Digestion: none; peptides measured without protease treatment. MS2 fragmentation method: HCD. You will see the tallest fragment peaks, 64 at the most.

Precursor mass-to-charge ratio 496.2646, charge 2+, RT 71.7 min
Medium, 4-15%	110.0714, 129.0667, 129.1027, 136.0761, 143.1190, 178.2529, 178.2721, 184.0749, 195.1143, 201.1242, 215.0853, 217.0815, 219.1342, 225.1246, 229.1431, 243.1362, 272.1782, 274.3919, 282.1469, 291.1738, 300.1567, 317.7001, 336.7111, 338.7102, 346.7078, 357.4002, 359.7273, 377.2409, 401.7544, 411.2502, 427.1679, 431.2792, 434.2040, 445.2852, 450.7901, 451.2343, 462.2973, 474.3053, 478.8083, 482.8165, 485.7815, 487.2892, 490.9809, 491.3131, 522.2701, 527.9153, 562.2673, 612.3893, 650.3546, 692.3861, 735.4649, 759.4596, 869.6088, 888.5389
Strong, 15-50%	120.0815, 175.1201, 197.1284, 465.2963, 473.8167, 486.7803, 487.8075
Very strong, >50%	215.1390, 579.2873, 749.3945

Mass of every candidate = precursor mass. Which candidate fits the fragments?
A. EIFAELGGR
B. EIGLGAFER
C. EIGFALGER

B, that is, EIGLGAFER.

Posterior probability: 0.99
Explained peaks: 120.08 (Imm-F), 129.07 (int(GA)), 175.12 (y1), 215.14 (a2), 225.12 (b2-H2O), 243.14 (b2), 282.15 (b3-H2O), 300.16 (b3), 434.20 (y3-NH3), 451.23 (y3), 522.27 (y4), 562.27 (y5-NH3), 579.29 (y5), 692.39 (y6), 749.39 (y7)